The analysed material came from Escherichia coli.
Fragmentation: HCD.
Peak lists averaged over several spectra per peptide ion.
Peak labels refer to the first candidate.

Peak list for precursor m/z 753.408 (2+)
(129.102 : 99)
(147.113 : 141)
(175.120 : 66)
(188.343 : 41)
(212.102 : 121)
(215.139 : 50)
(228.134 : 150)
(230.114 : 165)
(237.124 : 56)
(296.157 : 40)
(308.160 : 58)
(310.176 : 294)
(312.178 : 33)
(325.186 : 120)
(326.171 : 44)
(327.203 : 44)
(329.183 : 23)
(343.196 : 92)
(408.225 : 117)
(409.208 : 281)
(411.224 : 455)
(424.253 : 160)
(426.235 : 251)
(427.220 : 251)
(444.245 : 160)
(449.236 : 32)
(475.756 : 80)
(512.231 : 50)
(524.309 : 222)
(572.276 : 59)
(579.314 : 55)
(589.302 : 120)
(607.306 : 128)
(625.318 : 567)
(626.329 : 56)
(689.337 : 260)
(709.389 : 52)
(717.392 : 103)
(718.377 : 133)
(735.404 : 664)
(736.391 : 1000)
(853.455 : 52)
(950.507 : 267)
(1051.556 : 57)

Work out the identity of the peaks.
175.120 -> y1 +R; 312.178 -> y2 +H; 449.236 -> y3 +H; 853.455 -> y7; 950.507 -> y8 +P; 475.756 -> y8++; 1051.556 -> y9 +T; 228.134 -> b2 +LN; 327.203 -> b3 +V; 310.176 -> b3-NH3

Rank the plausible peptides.
LNVQTPPGLHHHR (confidence 0.99)

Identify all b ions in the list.
b2 and b3.